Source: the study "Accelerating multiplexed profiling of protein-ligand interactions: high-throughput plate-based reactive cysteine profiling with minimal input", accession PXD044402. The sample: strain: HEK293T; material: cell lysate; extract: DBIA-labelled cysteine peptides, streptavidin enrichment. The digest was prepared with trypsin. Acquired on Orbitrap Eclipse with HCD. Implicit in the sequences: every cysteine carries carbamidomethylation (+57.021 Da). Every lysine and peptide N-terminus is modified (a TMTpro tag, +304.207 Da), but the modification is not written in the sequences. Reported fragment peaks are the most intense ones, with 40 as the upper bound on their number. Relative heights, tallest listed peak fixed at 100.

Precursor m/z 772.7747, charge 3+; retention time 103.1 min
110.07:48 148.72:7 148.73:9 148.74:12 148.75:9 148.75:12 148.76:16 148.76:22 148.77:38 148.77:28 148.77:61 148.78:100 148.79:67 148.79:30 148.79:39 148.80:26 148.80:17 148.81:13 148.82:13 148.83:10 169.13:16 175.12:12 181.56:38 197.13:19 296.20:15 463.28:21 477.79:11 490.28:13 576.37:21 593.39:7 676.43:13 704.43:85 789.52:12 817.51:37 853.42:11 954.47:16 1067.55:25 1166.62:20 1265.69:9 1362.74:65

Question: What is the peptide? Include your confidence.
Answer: GTLQIHPVVITSFEIAMR (prob. 0.99)

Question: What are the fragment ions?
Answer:
m/z 110.07: Imm-H
m/z 175.12: y1
m/z 296.20: PVV internal
m/z 463.28: b2
m/z 477.79: b6++
m/z 490.28: y4
m/z 576.37: b3
m/z 676.43: a4
m/z 704.43: b4
m/z 789.52: a5
m/z 817.51: b5
m/z 853.42: y7
m/z 954.47: y8
m/z 1067.55: y9
m/z 1166.62: y10
m/z 1265.69: y11
m/z 1362.74: y12

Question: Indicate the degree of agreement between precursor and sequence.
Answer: By calculation the m/z is 772.7738, which means an error of +1.1 ppm.